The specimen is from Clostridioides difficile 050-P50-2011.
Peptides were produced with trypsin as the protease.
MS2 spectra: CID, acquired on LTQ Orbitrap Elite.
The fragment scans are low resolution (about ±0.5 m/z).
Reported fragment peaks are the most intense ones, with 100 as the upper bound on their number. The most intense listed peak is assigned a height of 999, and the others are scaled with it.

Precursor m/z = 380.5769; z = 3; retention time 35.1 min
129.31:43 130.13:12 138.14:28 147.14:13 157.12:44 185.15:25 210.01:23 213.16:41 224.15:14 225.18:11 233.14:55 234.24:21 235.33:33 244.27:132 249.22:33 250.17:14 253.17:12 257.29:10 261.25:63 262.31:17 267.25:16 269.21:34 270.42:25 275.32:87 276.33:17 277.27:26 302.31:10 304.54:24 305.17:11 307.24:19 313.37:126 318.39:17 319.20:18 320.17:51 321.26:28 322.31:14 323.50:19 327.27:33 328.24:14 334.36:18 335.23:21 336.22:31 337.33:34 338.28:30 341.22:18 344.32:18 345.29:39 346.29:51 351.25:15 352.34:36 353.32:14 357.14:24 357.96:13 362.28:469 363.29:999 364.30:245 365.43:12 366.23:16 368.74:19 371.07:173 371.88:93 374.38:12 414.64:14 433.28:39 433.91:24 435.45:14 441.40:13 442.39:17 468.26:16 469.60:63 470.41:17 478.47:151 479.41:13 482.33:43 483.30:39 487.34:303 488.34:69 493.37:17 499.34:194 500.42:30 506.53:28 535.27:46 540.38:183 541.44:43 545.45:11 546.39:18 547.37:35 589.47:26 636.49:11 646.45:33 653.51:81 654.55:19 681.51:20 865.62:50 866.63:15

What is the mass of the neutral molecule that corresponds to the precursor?
It is 1138.709 Da, since (m/z − 1.00728) × 3 gives that value.

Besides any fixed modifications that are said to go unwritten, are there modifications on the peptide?
None.

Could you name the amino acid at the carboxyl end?
The residue is lysine (K).

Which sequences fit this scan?
ALKLNIPDKK
Confidence: confident, 99%
Runners-up: none close

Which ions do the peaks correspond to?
{"487.34": "y4", "540.38": "b5", "478.47": "y8^2+", "244.27": "y4^2+", "313.37": "b3", "275.32": "y2", "653.51": "b6", "865.62": "b8", "541.44": "b5 13C", "327.27": "b6^2+", "138.14": "y2^2+", "185.15": "b2", "654.55": "b6 13C", "866.63": "b8 13C"}

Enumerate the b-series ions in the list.
b2, b3, b5, b6 and b8.

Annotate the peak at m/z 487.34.
Identity of m/z 487.34: y4 - the last 4 residues (PDKK), charge 1+.